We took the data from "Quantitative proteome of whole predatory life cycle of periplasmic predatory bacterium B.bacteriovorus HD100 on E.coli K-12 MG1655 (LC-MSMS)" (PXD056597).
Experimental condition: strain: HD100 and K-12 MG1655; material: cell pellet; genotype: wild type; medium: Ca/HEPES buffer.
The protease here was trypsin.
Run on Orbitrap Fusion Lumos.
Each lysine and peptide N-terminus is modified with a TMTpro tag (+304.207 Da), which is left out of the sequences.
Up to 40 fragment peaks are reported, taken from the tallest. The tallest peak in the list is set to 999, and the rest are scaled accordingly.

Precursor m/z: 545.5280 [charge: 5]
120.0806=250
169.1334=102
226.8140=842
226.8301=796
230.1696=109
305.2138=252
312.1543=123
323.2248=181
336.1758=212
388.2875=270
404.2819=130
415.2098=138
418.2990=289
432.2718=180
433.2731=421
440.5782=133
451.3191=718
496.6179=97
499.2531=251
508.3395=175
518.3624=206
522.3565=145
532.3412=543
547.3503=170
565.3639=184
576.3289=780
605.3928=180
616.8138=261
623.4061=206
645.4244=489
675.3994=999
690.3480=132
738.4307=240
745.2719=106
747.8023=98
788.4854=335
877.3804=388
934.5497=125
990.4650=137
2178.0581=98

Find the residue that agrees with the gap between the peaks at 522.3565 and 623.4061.
For a gap of 101.0496, the match is threonine (T), with residue mass 101.0477.

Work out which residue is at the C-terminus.
Lysine, i.e. K.

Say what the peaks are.
intact tag = 305.2138, PVD internal = 312.1543, b1 = 404.2819, y1 = 451.3191, y2 = 522.3565, b3 = 576.3289, y3-H2O = 605.3928, y3 = 623.4061, b4 = 675.3994, y4 = 738.4307, b5 = 788.4854, y6 = 934.5497

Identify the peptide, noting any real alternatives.
1. VGDVILDVNKQPVDTAK, probability 99%

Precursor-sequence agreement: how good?
Expected m/z 545.5283; deviation -0.5 ppm.

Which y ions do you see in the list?
y1, y2, y3, y4 and y6.

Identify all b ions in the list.
b1, b3, b4 and b5.

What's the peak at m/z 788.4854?
The identity of the m/z 788.4854 peak is b5: the first 5 residues (VGDVI), charge 1+.